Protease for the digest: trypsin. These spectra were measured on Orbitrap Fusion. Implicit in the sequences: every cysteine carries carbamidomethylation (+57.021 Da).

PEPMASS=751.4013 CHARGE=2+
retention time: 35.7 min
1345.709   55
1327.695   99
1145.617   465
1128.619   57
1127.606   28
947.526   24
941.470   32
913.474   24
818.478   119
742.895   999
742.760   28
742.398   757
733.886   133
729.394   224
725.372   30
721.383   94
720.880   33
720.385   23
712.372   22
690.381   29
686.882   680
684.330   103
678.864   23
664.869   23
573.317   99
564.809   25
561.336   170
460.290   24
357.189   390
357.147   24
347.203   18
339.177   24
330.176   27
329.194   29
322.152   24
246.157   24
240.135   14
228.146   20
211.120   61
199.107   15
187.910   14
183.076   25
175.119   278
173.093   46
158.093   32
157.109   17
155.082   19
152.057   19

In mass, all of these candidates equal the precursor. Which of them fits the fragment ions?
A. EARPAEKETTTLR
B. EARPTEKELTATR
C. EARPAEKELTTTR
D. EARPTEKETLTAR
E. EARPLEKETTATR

Candidate D: EARPTEKETLTAR. How many b and y ions match? 7 for A, 13 for B, 7 for C, 15 for D and 7 for E.

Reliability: high, 99%
Fragment matches: 157.109: y1-H2O | 158.093: y1-NH3 | 173.093: a2 | 175.119: y1 | 183.076: b2-H2O | 199.107: internal PT | 228.146: y2-H2O | 246.157: y2 | 329.194: a3 | 330.176: y3-NH3 | 339.177: b3-H2O | 347.203: y3 | 357.189: b3 | 460.290: y4 | 561.336: y5 | 564.809: y10-NH3(2+) | 573.317: y10(2+) | 684.330: b6 | 686.882: y12(2+) | 690.381: y6 | 742.398: prec-H2O(2+) | 742.895: prec-NH3(2+) | 818.478: y7 | 913.474: a8 | 941.470: b8 | 947.526: y8 | 1127.606: y10-H2O | 1145.617: y10 | 1327.695: b12